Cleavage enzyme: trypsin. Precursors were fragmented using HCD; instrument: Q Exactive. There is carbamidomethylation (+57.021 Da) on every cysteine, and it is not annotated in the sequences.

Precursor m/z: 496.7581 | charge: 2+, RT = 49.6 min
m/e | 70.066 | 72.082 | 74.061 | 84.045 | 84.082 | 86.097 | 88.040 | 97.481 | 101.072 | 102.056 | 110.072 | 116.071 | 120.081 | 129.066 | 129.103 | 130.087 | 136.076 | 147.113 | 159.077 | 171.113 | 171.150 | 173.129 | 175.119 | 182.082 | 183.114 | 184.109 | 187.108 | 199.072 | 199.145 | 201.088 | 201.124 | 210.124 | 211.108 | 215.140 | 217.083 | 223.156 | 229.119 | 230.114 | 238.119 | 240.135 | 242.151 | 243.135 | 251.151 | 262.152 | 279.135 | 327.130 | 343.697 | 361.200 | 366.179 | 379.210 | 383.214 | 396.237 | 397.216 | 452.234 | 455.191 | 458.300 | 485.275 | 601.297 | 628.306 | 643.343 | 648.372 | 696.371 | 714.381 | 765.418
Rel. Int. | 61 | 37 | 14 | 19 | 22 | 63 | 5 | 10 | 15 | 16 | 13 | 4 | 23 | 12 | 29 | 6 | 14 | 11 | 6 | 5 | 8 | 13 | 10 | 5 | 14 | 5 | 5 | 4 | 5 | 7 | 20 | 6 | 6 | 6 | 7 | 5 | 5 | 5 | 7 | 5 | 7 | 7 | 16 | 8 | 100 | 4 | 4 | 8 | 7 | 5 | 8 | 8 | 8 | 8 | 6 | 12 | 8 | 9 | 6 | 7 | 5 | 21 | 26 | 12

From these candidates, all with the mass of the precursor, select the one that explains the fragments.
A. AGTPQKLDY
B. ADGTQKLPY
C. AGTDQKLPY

Candidate C: AGTDQKLPY.

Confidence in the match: 99%
Annotated peaks:
182.08 → y1 +Y
279.14 → y2 +P
648.37 → y5 +QKL
129.07 → b2 +AG
230.11 → b3 +T
601.30 → b6 +DQK
714.38 → b7 +L
452.23 → y8-18^2
327.13 → b4-18
455.19 → b5-18
696.37 → b7-18
397.22 → b8-18^2
101.07 → a2
159.08 → internal GT
199.07 → internal TD-18
217.08 → internal TD
485.28 → internal DQKL
70.07 → imm. P
74.06 → imm. T
84.05 → imm. Q-17
84.08 → imm. K-17
86.10 → imm. L/I
88.04 → imm. D
136.08 → imm. Y